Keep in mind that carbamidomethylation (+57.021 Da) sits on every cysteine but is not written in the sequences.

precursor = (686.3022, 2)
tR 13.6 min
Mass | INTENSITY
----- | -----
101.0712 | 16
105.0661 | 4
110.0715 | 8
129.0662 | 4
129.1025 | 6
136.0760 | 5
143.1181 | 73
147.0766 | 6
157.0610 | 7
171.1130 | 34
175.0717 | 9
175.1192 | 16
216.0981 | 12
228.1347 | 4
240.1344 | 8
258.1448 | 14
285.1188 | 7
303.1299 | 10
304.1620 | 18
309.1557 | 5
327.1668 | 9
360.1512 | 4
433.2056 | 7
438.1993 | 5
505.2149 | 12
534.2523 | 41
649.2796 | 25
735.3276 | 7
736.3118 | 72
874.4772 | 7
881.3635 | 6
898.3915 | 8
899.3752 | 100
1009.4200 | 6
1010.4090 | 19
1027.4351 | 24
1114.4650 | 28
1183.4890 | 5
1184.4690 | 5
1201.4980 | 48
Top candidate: GISSQYSN(+0.98)TEER
How sure: 99%
Molecular formula: C55H86N16O25
Bond coverage: 10 of 11
Protein: Semenogelin-1 (SEMG1, P04279)
Location: 154-165
Organism: Homo sapiens
Precursor neutral mass: 1370.590 Da
Matched peaks: 175.1192: y1, 304.1620: y2, 433.2056: y3, 534.2523: y4, 649.2796: y5, 736.3118: y6, 899.3752: y7, 1027.4351: y8, 1114.4650: y9, 1201.4980: y10, 171.1130: b2, 258.1448: b3, 881.3635: y7-18, 1009.4200: y8-18, 1010.4090: y8-17, 505.2149: y8-18(2+), 1183.4890: y10-18, 1184.4690: y10-17, 240.1344: b3-18, 327.1668: b4-18, 143.1181: a2, 147.0766: internal SS-28, 157.0610: internal SS-18, 175.0717: internal SS, 216.0981: internal SQ, 285.1188: internal SSQ-18, 303.1299: internal SSQ, 101.0712: immonium Q, 136.0760: immonium Y

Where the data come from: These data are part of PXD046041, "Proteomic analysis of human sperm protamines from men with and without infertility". Sample from Homo sapiens. Conditions of this sample: material: sperm; extract: acid-extracted protamines, gel bands of protamine 1 and 2. The peptides come from proteins digested with trypsin. Spectrometer: Orbitrap Fusion Lumos.